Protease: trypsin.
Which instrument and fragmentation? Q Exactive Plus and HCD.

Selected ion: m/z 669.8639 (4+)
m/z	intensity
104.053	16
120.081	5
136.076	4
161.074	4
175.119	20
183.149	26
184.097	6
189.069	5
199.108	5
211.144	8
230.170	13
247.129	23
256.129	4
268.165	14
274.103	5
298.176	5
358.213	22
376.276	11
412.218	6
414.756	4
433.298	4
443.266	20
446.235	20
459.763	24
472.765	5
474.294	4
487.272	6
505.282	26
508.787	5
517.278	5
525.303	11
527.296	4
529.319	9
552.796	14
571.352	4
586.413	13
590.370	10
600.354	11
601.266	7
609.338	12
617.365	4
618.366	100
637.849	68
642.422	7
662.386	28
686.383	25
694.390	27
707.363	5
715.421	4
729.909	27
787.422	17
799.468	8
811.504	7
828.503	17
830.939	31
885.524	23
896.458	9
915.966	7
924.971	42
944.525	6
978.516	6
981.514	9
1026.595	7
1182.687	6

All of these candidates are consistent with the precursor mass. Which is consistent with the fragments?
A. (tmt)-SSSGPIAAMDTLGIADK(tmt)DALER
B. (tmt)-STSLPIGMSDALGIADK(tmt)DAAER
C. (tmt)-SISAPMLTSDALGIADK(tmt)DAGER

Final answer: B, (tmt)-STSLPIGMSDALGIADK(tmt)DAAER. The counts of b and y ions that match are 3 for A, 19 for B and 2 for C.

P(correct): 99%
Assignments: 175.119 y1, 446.235 y4, 459.763 y6²⁺, 517.278 y7²⁺, 552.796 y8²⁺, 609.338 y9²⁺, 637.849 y10²⁺, 694.390 y11²⁺, 729.909 y12²⁺, 787.422 y13²⁺, 830.939 y14²⁺, 896.458 y15²⁺, 924.971 y16²⁺, 981.514 y17²⁺, 505.282 b3, 618.366 b4, 715.421 b5, 828.503 b6, 885.524 b7, 915.966 y16-H2O²⁺, 487.272 b3-H2O, 600.354 b4-H2O, 590.370 a4, 161.074 internal GM-CO, 183.149 internal LP-CO, 189.069 internal GM, 211.144 internal LP, 268.165 internal PIG, 274.103 internal SDA, 298.176 internal SLP, 601.266 internal PIGMSD, 104.053 immonium M, 230.170 whole tag